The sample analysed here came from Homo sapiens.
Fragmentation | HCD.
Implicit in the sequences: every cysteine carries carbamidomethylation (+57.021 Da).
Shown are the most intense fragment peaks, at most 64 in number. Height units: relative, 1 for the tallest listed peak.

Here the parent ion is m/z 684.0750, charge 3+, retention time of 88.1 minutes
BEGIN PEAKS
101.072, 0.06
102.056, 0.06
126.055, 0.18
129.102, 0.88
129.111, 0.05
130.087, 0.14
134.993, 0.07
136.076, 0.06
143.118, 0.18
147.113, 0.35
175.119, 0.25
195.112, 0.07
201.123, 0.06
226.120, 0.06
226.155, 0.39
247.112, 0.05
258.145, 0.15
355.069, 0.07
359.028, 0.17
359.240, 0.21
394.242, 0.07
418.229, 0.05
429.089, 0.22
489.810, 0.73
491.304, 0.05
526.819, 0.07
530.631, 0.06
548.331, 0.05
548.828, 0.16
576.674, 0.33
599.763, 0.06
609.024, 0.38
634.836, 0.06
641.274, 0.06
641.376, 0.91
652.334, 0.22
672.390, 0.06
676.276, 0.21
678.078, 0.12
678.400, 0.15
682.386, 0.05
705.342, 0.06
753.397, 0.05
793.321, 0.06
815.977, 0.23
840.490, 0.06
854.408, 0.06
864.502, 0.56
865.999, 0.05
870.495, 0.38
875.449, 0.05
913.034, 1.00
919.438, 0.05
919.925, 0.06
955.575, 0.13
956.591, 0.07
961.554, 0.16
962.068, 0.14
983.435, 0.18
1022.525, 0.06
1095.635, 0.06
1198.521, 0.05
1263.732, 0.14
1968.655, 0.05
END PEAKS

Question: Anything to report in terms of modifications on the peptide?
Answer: The answer is no.

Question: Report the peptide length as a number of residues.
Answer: 20 residues long.

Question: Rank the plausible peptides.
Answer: KPPPPAKAPAPKPELIAAEK
How sure: almost certain

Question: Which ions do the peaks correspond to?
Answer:
102.056	imm(E)
129.102	y1-H2O
130.087	y1-NH3
147.113	y1
226.155	b2
258.145	y2-H2O
394.242	b8++
418.229	y4
526.819	b11++
548.331	y10++
576.674	y17+++
609.024	y18+++
641.376	y19+++
678.078	p-H2O+++
678.400	p-NH3+++
815.977	y16++
864.502	y17++
870.495	y8
913.034	y18++
955.575	b10
961.554	y19++
1095.635	y10
1263.732	y12